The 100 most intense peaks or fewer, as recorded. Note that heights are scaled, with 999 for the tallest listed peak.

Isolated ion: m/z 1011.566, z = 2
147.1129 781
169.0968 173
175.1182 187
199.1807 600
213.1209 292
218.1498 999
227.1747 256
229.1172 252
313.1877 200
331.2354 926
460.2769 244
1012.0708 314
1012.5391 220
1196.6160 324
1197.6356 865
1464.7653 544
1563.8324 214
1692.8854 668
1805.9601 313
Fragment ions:
mz,ion
147.1129,y1 +K
218.1498,y2 +A
331.2354,y3 +L
460.2769,y4 +E
227.1747,b2 +IL
1196.6160,b12
199.1807,a2
169.0968,int. PA
229.1172,int. DL
313.1877,int. LGAA
Candidate: ILGAAAEEGRDLPAVVELAK
Match confidence: 90%
Mods: none; Molecular formula: C89H152N24O29; Bonds covered: 6 of 19; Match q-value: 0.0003; Neutral mass: 2021.117 Da

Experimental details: Organism(s): Microbacterium sp. Sample conditions: strain: HG3. Digest: trypsin. Data were collected on Q Exactive HF.